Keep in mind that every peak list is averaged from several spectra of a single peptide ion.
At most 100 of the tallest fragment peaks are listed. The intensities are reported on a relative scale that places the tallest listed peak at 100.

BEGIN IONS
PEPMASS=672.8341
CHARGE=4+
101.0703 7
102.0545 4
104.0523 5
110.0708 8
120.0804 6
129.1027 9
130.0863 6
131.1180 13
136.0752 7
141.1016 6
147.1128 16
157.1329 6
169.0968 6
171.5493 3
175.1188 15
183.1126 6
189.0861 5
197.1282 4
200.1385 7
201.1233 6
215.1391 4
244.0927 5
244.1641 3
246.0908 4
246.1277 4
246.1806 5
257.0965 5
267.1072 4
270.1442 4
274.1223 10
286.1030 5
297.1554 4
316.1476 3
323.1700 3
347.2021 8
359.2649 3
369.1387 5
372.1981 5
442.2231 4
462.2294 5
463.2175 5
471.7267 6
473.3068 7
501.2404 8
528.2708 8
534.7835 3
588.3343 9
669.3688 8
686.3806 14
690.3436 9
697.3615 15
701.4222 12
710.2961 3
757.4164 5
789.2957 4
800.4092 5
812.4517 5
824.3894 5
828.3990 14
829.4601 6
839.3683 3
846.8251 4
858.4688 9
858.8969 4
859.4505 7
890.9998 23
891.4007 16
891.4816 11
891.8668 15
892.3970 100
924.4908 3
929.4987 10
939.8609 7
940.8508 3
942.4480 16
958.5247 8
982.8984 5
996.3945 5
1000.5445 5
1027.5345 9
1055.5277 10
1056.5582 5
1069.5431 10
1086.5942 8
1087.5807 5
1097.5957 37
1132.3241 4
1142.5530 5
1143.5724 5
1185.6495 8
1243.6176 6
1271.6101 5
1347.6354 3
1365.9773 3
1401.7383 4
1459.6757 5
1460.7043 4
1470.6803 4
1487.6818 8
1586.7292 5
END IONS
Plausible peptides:
* TNREPVM[Oxidation]NLSESEVQEQLDNLVK, 99%
Modifications: oxidation on M7 | Formula: C111H186N32O43S | Theoretical neutral mass: 2687.3072 Da | Bond coverage: 11 of 22 | Source protein: UPF0502 protein YceH (yceH, P29217) | Protein positions: 42-64 | Taxon: Escherichia coli
Ions assigned: [(147.1128, "y1+"), (697.3615, "b6+"), (701.4222, "y6+"), (1069.5431, "y9-NH3+"), (129.1027, "y1-H2O+"), (588.3343, "y5+"), (958.5247, "y8+"), (501.2404, "b4+"), (1185.6495, "y10+"), (669.3688, "a6+"), (473.3068, "y4+"), (101.0703, "Imm-Q"), (130.0863, "y1-NH3+"), (1271.6101, "b22++"), (246.1806, "y2+"), (104.0523, "Imm-M"), (372.1981, "b3+"), (812.4517, "y7-NH3+"), (102.0545, "Imm-E"), (359.2649, "y3+"), (534.7835, "y9-H2O++")]

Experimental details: The material is from Escherichia coli. Fragmented by HCD.